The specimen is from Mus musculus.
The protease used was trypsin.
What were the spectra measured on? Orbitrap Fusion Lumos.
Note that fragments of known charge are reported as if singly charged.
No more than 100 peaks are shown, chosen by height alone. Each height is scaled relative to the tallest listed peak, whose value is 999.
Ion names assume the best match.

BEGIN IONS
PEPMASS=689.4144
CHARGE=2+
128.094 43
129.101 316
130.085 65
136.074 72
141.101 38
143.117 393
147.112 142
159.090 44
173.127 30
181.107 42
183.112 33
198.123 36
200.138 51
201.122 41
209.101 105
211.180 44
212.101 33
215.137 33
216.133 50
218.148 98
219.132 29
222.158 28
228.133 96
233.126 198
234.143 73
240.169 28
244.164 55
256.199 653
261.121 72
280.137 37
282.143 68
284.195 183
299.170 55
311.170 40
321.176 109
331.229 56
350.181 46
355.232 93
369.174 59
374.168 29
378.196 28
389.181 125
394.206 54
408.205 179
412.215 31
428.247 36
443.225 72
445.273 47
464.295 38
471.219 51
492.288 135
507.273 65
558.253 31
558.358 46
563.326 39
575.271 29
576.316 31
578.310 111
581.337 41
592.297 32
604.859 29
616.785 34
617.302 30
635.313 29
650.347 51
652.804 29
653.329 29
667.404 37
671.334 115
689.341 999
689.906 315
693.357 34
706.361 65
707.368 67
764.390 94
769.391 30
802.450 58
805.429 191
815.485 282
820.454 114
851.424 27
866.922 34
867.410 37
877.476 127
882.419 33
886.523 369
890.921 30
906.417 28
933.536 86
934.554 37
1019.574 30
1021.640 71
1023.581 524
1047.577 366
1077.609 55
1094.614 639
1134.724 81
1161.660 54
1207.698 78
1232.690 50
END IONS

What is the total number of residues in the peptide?
Peptide length = 13 residues.

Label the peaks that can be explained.
y1 (147.112); y2 (218.148); y3 (331.229); y4 (445.273); y5 (558.358); y8 (815.485); y9 (886.523); y10 (1023.581); y11 (1094.614); y12 (1207.698); b2 (284.195); b3 (355.232); b4 (492.288); b5 (563.326); b7 (707.368); b8 (820.454); b9 (933.536); b10 (1047.577); y1-H2O (129.101); y1-NH3 (130.085); y2-H2O (200.138); y2-NH3 (201.122); y4-NH3 (428.247); y11-NH3 (1077.609); b8-H2O (802.450); a1 (143.117); a2 (256.199); a4 (464.295); int(AH-CO) (181.107); int(AH) (209.101); int(LN) (228.133); int(AHA) (280.137); int(NLA) (299.170)

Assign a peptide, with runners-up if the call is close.
  [+57.0215]-LIAHAGSLLNLAK [strong, 85%]
  other [very weak, 15%]